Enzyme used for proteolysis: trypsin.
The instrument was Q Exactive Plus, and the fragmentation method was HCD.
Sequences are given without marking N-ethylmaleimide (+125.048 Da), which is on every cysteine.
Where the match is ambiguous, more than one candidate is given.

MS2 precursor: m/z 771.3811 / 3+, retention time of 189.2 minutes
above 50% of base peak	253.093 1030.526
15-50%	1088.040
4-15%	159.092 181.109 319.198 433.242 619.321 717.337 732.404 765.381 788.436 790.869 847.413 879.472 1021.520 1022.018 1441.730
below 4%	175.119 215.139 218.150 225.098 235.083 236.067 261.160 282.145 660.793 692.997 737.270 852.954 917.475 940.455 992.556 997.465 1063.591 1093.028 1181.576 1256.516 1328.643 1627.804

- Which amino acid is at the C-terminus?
  Lysine, i.e. K.

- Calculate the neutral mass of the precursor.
  Result 2311.121 Da; calc: (m/z − 1.00728) × 3.

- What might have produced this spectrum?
  HDPEEENRELALFLWNTAK
ID confidence: very high

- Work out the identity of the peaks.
  y17^2 1030.526
b2 253.093
y18^2 1088.040
b14^2 847.413
b12^2 717.337
y17-17^2 1022.018
b13^2 790.869
y5 619.321
y13^2 788.436
imm(W) 159.092
y17-18^2 1021.520
p-18^3 765.381
y7 879.472
y3 319.198
y6 732.404
y4 433.242
y2 218.150
b11^2 660.793
b2-18 235.083
b16^2 997.465
b15^2 940.455
y14^2 852.954
a2 225.098
y15^2 917.475
y8 992.556
y9 1063.591
b6 737.270
int(LF) 261.160

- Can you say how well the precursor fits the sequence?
  The error is -0.8 ppm, given a calculated m/z of 771.3817.

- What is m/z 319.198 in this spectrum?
  The ion y3 accounts for m/z 319.198: the last 3 residues (TAK), charge 1+.

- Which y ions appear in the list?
  y2, y3, y4, y5, y6, y7, y8, y9, y13, y14, y15, y17 and y18.

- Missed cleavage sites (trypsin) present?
  n = 1; after R8.